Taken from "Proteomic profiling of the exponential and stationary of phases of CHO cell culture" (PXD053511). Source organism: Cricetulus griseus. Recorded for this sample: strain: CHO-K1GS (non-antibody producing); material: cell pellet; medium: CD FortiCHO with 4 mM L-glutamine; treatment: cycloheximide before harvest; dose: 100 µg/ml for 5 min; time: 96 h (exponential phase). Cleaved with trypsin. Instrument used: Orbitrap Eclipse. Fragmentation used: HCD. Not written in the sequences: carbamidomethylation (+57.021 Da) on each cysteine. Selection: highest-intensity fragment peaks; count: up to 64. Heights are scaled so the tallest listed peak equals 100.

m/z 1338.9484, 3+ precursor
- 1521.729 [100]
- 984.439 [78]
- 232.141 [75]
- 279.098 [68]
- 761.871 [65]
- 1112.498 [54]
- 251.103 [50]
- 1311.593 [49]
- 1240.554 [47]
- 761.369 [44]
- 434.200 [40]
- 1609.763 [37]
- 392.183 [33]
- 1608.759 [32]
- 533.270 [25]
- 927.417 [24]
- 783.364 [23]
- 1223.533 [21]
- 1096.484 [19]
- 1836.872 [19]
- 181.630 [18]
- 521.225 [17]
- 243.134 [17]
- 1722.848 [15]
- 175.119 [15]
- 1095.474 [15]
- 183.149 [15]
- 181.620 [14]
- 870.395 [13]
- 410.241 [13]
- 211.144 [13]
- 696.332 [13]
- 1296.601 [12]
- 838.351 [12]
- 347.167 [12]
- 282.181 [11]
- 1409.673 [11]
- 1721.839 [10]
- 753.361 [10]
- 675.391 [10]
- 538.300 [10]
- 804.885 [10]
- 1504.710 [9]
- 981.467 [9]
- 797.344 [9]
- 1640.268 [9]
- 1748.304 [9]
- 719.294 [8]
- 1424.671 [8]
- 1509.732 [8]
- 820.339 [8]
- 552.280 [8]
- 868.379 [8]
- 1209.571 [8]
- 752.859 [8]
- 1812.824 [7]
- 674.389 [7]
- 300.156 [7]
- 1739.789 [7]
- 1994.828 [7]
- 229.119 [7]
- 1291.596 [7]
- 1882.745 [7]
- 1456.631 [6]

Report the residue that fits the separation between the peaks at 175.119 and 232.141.
The spacing comes out at 57.022. That corresponds to glycine (G), residue mass 57.021.

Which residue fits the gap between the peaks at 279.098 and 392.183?
The residue mass of leucine or isoleucine (L/I) is 113.084, which matches the gap of 113.085.

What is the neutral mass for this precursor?
Multiplying (m/z − 1.00728) by 3 gives a neutral mass of 4013.823 Da.

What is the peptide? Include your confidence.
DYLESETCSLSSEQHDIAIDLSPLAQQGGSSYVSDGR [confident, 99%]

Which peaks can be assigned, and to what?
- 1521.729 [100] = y15
- 984.439 [78] = y10
- 232.141 [75] = y2
- 279.098 [68] = b2
- 761.871 [65] = y15++ isotope
- 1112.498 [54] = y11
- 251.103 [50] = a2
- 1311.593 [49] = y13
- 1240.554 [47] = y12
- 761.369 [44] = y15++
- 434.200 [40] = y4
- 1609.763 [37] = y16 isotope
- 392.183 [33] = b3
- 1608.759 [32] = y16
- 533.270 [25] = y5
- 927.417 [24] = y9
- 783.364 [23] = y7
- 1223.533 [21] = y12-NH3
- 1096.484 [19] = y11-NH3 isotope
- 1836.872 [19] = y18
- 181.630 [18] = none
- 521.225 [17] = b4
- 243.134 [17] = int(LE)
- 1722.848 [15] = y17 isotope
- 175.119 [15] = y1
- 1095.474 [15] = y11-NH3
- 183.149 [15] = int(PL-CO)
- 181.620 [14] = none
- 870.395 [13] = y8
- 410.241 [13] = int(PLAQ)
- 211.144 [13] = int(PL)
- 696.332 [13] = y6
- 1296.601 [12] = none
- 838.351 [12] = b7
- 347.167 [12] = y3
- 282.181 [11] = int(PLA)
- 1409.673 [11] = none
- 1721.839 [10] = y17
- 753.361 [10] = y15-NH3++ isotope
- 675.391 [10] = none
- 538.300 [10] = int(PLAQQ)
- 804.885 [10] = y16++
- 1504.710 [9] = y15-NH3
- 981.467 [9] = none
- 797.344 [9] = none
- 1640.268 [9] = none
- 1748.304 [9] = none
- 719.294 [8] = b6-H2O
- 1424.671 [8] = y14
- 1509.732 [8] = none
- 820.339 [8] = b7-H2O
- 552.280 [8] = none
- 868.379 [8] = none
- 1209.571 [8] = none
- 752.859 [8] = y15-NH3++
- 1812.824 [7] = none
- 674.389 [7] = none
- 300.156 [7] = int(DIA)
- 1739.789 [7] = none
- 1994.828 [7] = b17
- 229.119 [7] = int(DI)
- 1291.596 [7] = none
- 1882.745 [7] = none
- 1456.631 [6] = none

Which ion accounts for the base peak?
The ion y15 accounts for m/z 1521.729: the last 15 residues (PLAQQGGSSYVSDGR), charge 1+.